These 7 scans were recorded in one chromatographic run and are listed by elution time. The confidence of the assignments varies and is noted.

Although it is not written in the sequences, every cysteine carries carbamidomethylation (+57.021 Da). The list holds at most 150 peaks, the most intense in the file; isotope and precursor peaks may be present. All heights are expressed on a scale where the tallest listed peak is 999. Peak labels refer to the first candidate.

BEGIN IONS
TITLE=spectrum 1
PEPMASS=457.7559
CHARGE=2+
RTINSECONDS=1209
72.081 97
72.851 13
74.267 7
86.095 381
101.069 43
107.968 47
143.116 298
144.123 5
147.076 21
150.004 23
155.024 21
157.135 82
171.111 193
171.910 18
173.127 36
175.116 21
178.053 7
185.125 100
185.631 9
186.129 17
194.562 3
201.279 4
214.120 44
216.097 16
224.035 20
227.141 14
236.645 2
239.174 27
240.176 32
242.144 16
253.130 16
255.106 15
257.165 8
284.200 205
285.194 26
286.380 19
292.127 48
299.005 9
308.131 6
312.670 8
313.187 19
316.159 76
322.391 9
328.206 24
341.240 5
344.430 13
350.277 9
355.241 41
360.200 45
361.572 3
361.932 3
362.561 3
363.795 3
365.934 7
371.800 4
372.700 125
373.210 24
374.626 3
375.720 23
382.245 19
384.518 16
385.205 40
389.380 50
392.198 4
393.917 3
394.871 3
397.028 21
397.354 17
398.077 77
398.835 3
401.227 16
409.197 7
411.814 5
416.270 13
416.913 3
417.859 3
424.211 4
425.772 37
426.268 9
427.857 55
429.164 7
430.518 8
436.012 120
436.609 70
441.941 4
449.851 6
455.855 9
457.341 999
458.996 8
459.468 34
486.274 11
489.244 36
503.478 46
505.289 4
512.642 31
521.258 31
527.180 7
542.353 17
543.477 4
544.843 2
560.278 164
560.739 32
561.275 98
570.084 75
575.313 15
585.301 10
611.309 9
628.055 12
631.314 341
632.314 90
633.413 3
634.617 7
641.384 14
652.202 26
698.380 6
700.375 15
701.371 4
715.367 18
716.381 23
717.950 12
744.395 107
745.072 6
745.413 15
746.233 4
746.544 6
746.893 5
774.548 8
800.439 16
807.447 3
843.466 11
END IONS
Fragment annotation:
175.116  y1 +R
360.200  y3 +AN
489.244  y4 +Q(+0.98)
560.278  y5 +A
631.314  y6 +A
316.159  y6++
744.395  y7 +I
372.700  y7++
843.466  y8 +V
171.111  b2 +AV
284.200  b3 +I
355.241  b4 +A
426.268  b5 +A
143.116  a2
385.205  int. IAAQ(+0.98)
72.081  imm. V
86.095  imm. L/I
632.314  y6 isotope
Candidates, best first:
1. AVIAAQ(+0.98)ANR (confidence 0.95)
2. AVIAAQAN(+0.98)R (confidence 0.05)
The doubt is over which residue is modified.
Modifications: deamidation on Q6; Chemical formula: C38H67N13O13; Error: -1.0 ppm; Species: Haloferax mediterranei; Neutral mass: 913.497 Da

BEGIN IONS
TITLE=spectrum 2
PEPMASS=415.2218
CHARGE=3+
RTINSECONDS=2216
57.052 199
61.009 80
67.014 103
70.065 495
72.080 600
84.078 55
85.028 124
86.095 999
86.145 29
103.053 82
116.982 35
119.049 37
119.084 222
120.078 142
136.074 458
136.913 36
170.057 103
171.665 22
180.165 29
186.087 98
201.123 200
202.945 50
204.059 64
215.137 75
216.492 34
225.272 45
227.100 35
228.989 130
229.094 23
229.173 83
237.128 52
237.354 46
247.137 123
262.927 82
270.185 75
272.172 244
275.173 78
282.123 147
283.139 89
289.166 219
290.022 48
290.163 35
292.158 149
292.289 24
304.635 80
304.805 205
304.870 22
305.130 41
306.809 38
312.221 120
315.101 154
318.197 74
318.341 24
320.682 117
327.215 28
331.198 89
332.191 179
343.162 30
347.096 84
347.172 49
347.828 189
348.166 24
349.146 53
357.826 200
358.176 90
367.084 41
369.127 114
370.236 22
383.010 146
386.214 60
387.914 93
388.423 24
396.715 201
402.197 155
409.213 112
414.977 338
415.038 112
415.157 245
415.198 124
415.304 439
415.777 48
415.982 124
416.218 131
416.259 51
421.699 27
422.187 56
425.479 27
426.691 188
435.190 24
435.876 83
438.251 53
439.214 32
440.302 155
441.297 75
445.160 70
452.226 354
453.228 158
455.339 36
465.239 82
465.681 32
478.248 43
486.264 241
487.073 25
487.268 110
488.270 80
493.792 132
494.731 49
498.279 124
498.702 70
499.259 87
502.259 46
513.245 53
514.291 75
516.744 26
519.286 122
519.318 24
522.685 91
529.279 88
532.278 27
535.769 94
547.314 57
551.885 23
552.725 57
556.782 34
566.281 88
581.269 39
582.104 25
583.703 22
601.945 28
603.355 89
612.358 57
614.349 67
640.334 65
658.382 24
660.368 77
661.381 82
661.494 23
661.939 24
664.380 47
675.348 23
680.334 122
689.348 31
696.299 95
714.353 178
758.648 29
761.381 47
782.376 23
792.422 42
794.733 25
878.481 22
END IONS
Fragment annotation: -
Candidates, best first: no peptide assigned
Neutral mass: 1242.644 Da

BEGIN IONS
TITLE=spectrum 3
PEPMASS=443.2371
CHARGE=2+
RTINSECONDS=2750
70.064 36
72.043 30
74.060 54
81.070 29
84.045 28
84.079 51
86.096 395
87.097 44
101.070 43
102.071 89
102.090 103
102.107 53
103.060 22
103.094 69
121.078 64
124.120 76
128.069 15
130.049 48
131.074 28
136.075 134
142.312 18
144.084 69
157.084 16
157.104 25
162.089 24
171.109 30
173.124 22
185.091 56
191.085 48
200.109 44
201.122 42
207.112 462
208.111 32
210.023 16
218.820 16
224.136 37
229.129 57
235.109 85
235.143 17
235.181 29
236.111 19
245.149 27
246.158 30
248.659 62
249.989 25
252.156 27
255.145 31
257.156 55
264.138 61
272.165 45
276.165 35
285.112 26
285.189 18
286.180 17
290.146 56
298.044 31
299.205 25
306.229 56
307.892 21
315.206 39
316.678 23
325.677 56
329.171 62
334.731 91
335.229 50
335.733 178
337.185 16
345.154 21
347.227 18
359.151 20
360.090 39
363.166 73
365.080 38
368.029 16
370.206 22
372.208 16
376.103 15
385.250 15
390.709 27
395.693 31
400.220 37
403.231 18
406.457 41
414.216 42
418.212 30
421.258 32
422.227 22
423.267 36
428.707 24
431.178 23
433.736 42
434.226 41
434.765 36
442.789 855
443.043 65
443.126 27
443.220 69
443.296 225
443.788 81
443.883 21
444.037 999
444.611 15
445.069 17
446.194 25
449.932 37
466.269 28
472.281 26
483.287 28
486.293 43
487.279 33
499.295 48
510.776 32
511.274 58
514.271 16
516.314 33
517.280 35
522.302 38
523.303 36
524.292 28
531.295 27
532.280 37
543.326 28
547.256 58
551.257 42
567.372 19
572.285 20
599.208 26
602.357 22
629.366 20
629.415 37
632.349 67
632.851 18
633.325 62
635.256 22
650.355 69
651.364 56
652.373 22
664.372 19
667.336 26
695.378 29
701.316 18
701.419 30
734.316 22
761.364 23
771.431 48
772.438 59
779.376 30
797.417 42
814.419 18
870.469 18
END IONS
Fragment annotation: -
Candidates, best first: unidentified
Neutral mass: 884.460 Da

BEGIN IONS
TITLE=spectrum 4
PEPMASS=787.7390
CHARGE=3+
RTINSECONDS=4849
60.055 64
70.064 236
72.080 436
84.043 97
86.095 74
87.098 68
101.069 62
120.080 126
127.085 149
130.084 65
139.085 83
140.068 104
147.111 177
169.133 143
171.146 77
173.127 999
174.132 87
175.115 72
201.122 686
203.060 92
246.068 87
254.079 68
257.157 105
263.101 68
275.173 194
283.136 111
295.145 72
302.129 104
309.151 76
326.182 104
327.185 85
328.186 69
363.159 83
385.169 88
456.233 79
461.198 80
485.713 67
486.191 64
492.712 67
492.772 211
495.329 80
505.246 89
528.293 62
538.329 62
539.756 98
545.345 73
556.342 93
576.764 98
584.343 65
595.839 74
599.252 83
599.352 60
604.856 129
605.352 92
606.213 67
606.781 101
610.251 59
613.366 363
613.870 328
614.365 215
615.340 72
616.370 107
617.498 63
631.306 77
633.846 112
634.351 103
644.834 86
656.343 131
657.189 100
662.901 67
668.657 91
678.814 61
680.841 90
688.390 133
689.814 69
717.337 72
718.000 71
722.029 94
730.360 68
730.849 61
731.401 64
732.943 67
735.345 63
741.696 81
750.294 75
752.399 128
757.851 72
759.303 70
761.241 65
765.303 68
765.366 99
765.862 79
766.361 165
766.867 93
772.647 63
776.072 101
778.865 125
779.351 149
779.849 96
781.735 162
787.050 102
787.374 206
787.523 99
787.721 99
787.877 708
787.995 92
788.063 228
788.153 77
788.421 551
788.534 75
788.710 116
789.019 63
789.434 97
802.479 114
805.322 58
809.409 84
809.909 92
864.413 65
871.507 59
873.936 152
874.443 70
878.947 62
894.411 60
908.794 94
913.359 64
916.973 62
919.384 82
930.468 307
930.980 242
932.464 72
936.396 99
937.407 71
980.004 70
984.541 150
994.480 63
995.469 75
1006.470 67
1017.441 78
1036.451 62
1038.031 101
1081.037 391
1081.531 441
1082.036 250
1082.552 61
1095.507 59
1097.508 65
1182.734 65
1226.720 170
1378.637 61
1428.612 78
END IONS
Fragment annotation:
175.115  y1 +R
616.370  y5
731.401  y6 +D
984.541  y9 +PVG
492.772  y9++
633.846  y12++ +PGQ
809.409  y15++ +D(+21.98)IT
873.936  y16++ +E
930.468  y17++ +I
980.004  y18++ +V
1081.037  y20++ +SD
201.122  b2 +TV
615.340  b6
994.480  b9 +ED(+21.98)I
1095.507  b10 +T
599.352  y5-NH3
385.169  b4-H2O
173.127  a2
781.735  precursor-H2O+++
283.136  int. PGQ
328.186  int. DVI
70.064  imm. P
72.080  imm. V
84.043  imm. E-H2O
86.095  imm. L/I
101.069  imm. Q
174.132  a2 isotope
634.351  y12++ isotope
809.909  y15++ isotope
874.443  y16++ isotope
1081.531  y20++ isotope
1082.036  y20++ 2nd isotope
Candidates, best first:
1. TVSDVIEDITPGQPVGDQVTIR + a sodium ion in place of a proton (+21.982 Da) (site open) (confidence 0.40)
2. other (confidence 0.60)
Neutral mass: 2360.195 Da

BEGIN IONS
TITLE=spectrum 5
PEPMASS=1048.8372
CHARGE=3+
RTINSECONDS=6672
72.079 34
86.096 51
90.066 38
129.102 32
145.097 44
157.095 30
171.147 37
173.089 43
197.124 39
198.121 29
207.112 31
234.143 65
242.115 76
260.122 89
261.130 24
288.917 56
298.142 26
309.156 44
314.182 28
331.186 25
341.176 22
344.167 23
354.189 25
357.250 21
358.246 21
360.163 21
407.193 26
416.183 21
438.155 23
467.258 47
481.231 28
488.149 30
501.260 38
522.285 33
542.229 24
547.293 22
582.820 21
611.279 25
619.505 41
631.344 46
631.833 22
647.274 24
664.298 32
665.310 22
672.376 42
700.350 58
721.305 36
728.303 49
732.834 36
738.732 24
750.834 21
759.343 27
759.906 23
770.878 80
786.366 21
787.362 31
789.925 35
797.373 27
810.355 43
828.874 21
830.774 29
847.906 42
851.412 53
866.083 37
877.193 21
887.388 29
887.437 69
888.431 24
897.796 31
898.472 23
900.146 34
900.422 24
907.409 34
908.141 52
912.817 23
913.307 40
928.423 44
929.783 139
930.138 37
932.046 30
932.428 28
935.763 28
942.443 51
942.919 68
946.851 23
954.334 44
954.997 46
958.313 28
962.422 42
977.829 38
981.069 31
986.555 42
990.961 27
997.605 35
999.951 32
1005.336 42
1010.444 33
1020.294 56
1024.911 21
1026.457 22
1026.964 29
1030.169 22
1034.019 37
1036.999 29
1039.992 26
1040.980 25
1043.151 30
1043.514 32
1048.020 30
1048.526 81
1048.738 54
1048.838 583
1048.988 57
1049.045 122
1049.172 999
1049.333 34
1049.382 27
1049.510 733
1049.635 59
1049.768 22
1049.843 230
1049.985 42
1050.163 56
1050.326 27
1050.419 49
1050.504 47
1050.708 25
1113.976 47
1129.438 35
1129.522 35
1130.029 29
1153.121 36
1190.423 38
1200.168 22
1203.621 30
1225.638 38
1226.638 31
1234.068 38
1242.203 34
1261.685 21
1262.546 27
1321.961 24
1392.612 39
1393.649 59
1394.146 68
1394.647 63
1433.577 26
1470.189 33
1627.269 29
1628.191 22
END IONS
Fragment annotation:
234.143  y2 +SK
547.293  y11++
582.820  y12++ +A
1261.685  y13 +P
631.344  y13++
1129.522  y22++
1393.649  y26++
173.089  b2 +TA
260.122  b3 +S
887.437  b8
1392.612  b12
990.961  b18++
1026.457  b19++ +A
129.102  y1-H2O
242.115  b3-H2O
341.176  b4-H2O
145.097  a2
1043.151  precursor-NH3+++
1048.838  precursor+++
72.079  imm. V
86.096  imm. L/I
1026.964  b19++ isotope
1049.172  precursor+++ isotope
1049.510  precursor+++ 2nd isotope
1049.843  precursor+++ 3rd isotope
1130.029  y22++ isotope
1394.146  y26++ isotope
1394.647  y26++ 2nd isotope
Candidates, best first:
1. TASVPFHFWAPEAYEGAPAPVSAFLSSASK with a sodium ion in place of a proton (+21.982 Da); the site is not settled (confidence 0.25)
2. other (confidence 0.75)
Neutral mass: 3143.490 Da

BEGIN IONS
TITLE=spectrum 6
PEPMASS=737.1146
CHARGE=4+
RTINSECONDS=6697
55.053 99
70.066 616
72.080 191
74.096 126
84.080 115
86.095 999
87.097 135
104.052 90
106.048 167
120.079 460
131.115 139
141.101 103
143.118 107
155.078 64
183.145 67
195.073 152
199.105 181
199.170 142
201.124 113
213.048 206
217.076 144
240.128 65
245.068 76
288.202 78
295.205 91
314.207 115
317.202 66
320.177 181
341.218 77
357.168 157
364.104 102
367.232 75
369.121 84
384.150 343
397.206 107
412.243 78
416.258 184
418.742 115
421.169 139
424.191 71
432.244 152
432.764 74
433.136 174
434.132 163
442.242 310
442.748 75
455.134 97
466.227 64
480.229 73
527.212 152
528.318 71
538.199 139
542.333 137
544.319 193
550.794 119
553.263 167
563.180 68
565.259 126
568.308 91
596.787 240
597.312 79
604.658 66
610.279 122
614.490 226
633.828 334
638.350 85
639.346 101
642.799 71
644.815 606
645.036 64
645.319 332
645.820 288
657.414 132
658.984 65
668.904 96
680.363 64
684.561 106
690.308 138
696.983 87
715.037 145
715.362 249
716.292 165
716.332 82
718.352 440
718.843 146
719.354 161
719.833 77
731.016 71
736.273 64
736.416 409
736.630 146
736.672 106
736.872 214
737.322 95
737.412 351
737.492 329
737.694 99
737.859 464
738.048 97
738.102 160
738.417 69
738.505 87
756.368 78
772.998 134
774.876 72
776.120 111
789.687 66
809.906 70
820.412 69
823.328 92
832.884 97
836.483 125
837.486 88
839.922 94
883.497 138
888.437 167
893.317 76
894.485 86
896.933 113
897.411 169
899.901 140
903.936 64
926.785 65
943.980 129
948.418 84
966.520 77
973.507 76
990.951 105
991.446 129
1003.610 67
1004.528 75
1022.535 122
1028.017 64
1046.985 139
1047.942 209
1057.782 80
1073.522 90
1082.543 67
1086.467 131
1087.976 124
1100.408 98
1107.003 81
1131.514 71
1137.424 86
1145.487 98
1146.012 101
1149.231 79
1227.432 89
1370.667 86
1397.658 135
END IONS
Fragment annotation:
288.202  y2 +LR
416.258  y4 +GA
544.319  y5 +Q
657.414  y6 +L
883.497  y8 +PE
644.815  y12++
718.352  y13++ +F
896.933  y16++ +DEI
990.951  y18++ +GM
719.354  y26++++
397.206  b4
638.350  b6 +IQ
836.483  b8 +VV
1022.535  b10 +EG
1397.658  b13 +MDE
1146.012  y21-NH3++
1004.528  b10-H2O
141.101  a2
341.218  int. IQV
433.136  int. EGMD
70.066  imm. P
72.080  imm. V
86.095  imm. L/I
104.052  imm. M
120.079  imm. F
87.097  imm. L/I isotope
645.319  y12++ isotope
645.820  y12++ 2nd isotope
837.486  b8 isotope
991.446  y18++ isotope
Candidates, best first:
1. APIDIQVVEGMDEIFPGNDPELQGALR plus a sodium ion in place of a proton (+21.982 Da), site not determined (confidence 0.90)
Species: Haloferax mediterranei; Neutral mass: 2944.429 Da

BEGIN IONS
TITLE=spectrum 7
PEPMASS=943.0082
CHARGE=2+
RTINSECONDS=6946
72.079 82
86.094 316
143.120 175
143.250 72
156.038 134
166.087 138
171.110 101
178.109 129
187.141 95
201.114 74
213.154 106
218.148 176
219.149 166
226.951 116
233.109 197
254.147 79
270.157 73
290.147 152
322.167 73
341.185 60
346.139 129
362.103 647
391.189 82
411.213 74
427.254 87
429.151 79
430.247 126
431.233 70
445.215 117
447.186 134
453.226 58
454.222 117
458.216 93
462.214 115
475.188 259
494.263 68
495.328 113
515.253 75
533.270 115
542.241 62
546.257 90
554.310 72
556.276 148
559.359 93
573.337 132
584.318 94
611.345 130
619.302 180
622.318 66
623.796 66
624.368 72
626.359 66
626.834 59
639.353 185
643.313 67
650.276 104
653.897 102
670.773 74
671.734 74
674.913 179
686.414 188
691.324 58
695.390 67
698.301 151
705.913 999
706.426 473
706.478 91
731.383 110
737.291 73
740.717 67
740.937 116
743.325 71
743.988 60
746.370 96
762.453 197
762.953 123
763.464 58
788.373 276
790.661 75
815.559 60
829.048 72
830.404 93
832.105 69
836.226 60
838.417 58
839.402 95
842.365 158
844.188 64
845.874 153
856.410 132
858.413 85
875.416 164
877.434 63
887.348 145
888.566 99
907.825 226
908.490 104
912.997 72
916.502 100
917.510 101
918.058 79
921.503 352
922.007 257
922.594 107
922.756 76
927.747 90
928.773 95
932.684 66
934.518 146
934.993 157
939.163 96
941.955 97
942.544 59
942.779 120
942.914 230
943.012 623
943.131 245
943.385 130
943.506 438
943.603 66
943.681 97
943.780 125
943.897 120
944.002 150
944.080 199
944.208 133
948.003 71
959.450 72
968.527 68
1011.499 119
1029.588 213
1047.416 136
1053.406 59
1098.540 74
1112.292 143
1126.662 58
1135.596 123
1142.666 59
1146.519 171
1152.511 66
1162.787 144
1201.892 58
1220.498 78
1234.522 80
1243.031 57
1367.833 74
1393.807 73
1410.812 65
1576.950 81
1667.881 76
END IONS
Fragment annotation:
218.148  y2 +AK
573.337  y5 +QQV
686.414  y6 +L
916.502  y8 +ET
1029.588  y9 +I
1142.666  y10 +L
1410.812  y12 +PK(+43.01)
705.913  y12++
762.453  y13++ +L
362.103  b3 +MDD
475.188  b4 +L
743.325  b6 +PK(+43.01)
856.410  b7 +L
1098.540  b9 +IE
1667.881  b14
1393.807  y12-NH3
838.417  b7-H2O
839.402  b7-NH3
447.186  a4
495.328  int. LPK(+43.01)L
624.368  int. PK(+43.01)LIE
72.079  imm. V
86.094  imm. L/I
762.953  y13++ isotope
917.510  y8 isotope
Candidates, best first:
1. MDDLPK(+43.01)LIETLQQVAK (confidence 0.85)
2. other (confidence 0.15)
Modifications: carbamylation on K6; Chemical formula: C82H141N21O27S; Error: -0.4 ppm; Species: Haloferax mediterranei; Neutral mass: 1884.002 Da

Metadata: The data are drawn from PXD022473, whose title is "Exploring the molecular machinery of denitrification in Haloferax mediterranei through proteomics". The sample was obtained from Haloferax mediterranei ATCC 33500. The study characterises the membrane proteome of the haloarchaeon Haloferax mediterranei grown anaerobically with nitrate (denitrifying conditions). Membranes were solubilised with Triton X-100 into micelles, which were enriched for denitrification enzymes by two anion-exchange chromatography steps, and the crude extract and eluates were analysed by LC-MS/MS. Experimental condition: strain: R-4 (ATCC 33500); material: membrane fraction (detergent micelles); genotype: wild type; treatment: anaerobic with 50 mM nitrate (denitrifying); time: 6 days anaerobic incubation; medium: 20% salt water with 0.5% yeast extract; extract: Triton X-100 solubilised membrane proteins; method: reversed-phase peptide LC, positive ESI QTOF, Auto MS/MS. The enzyme used for digestion was trypsin. Peptide fragmentation: CID.